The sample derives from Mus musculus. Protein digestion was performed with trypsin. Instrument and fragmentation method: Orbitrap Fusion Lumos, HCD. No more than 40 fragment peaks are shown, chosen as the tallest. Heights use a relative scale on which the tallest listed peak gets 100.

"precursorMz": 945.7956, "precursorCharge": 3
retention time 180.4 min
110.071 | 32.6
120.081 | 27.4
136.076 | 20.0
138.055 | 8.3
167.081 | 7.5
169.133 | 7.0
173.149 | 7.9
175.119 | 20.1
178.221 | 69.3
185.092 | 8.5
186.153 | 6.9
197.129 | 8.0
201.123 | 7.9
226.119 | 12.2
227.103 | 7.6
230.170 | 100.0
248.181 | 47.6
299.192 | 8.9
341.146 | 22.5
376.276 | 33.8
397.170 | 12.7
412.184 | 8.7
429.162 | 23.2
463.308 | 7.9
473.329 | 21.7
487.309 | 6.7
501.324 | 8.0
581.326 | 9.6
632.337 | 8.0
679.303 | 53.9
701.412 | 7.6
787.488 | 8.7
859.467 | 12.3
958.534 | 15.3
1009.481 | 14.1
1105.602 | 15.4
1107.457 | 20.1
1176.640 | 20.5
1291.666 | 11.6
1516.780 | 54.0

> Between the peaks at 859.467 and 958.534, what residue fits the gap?
The gap equals 99.067 and corresponds to valine (V), which has a residue mass of 99.068.

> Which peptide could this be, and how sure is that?
  [TMT6plex]-S[Phospho]PGQPSEDLVPQDAFVVQEQSIR (very strong, 99%)

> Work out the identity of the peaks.
175.119 = y1 | 632.337 = y5 | 859.467 = y7 | 958.534 = y8 | 1105.602 = y9 | 1176.640 = y10 | 1291.666 = y11 | 1516.780 = y13 | 397.170 = b1 | 679.303 = b4 | 1107.457 = b8 | 581.326 = b4-H3PO4 | 1009.481 = b8-H3PO4 | 341.146 = int. PQD | 412.184 = int. PQDA | 429.162 = int. PSED | 120.081 = F immonium | 230.170 = intact tag

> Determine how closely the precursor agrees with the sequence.
We calculate m/z 945.7970, so the error is -1.4 ppm.

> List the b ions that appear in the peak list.
b1, b4 and b8.

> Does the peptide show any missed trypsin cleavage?
There are none.

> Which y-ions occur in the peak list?
y1, y5, y7, y8, y9, y10, y11 and y13.